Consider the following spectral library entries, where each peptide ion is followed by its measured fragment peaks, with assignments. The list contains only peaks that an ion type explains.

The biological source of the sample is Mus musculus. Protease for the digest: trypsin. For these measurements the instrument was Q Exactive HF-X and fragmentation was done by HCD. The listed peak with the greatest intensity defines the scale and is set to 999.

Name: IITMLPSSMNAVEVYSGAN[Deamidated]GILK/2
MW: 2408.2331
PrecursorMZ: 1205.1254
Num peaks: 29
129.103 122 y1-H2O
199.180 166 a2
227.177 236 b2
233.096 267 internal TM
244.093 78 internal GAN[Deamidated]
260.197 82 y2
310.213 306 b3-H2O
328.172 113 internal ITM-H2O
328.224 565 b3
346.180 459 internal ITM
430.303 87 y4
431.267 375 a4
441.254 544 b4-H2O
459.265 999 b4
544.355 185 a5
545.331 87 y5
554.335 121 b5-H2O
572.348 181 b5
673.384 95 y7
760.418 176 y8
919.454 510 y18 2+
923.481 210 y9
975.999 122 y19 2+
1022.539 174 y10
1151.598 290 y11
1250.645 134 y12
1321.716 89 y13
1435.744 137 y14
1837.908 452 y18
Chance of being right: 0.95

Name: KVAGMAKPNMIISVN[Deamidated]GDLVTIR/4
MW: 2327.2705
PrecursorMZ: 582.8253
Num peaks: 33
104.053 76 imm M
145.061 68 internal N[Deamidated]G-CO
159.113 104 internal SV-CO
173.056 102 internal N[Deamidated]G
175.119 211 y1
183.113 81 internal IS-H2O
187.108 53 internal SV
201.124 184 internal IS
212.104 58 internal PN
228.172 59 b2
229.119 59 internal DL
288.083 348 internal N[Deamidated]GD
288.204 118 y2
343.144 60 internal PNM
389.251 988 y3
487.269 93 b5
488.320 999 y4
514.773 158 b10 2+
558.306 195 b6
571.316 258 b11 2+
601.406 303 y5
627.858 139 b12 2+
662.367 137 b13-H2O 2+
671.373 183 b13 2+
686.403 56 b7
711.902 63 b14-H2O 2+
712.401 71 b14-NH3 2+
716.430 212 y6
773.452 147 y7
855.441 70 b17-H2O 2+
864.441 206 b17 2+
870.464 54 y8-H2O
888.480 572 y8
Chance of being right: 0.99

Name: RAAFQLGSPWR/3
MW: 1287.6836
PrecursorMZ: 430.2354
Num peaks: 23
101.072 202 imm Q
120.081 481 imm F
175.120 250 y1
229.630 225 y3 2+
271.188 42 a3
287.659 154 b5 2+
292.652 66 y5-H2O 2+
299.183 370 b3
361.199 85 y2
418.255 157 a4
441.225 107 y3-NH3
446.252 623 b4
458.251 362 y3
545.282 199 y4
546.314 155 a5
557.285 72 b5-NH3
574.310 853 b5
584.294 229 y5-H2O
602.305 999 y5
697.375 87 y6-H2O
715.391 340 y6
727.387 57 b7-NH3
744.417 56 b7
Chance of being right: 0.99

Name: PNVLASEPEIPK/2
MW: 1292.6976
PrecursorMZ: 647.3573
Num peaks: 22
129.103 443 y1-H2O
130.087 110 y1-NH3
147.113 206 y1
184.108 86 a2
212.103 999 b2
215.140 115 internal EI-CO
226.155 82 y2-H2O
227.103 87 internal EP
243.133 100 internal EI
244.166 630 y2
311.172 740 b3
340.187 134 internal PEI
396.260 66 a4
424.257 114 b4
495.292 79 b5
583.348 224 y5
711.361 70 b7
712.387 91 y6
799.421 226 y7
870.458 449 y8
983.542 371 y9
1082.612 195 y10
Chance of being right: 0.99

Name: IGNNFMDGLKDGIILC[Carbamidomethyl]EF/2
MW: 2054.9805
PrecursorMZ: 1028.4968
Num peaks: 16
120.081 483 imm F
133.044 353 imm C(cam)
171.113 239 b2
277.118 779 y2-H2O
295.130 247 y2
399.200 268 b4
403.164 325 internal LC[Carbamidomethyl]E
455.160 999 y3
546.264 249 b5
568.241 344 y4
792.340 256 b7
1019.487 923 parent-H2O 2+
1262.595 298 b12
1375.660 421 b13
1488.730 447 b14
1601.846 451 b15
Chance of being right: 0.99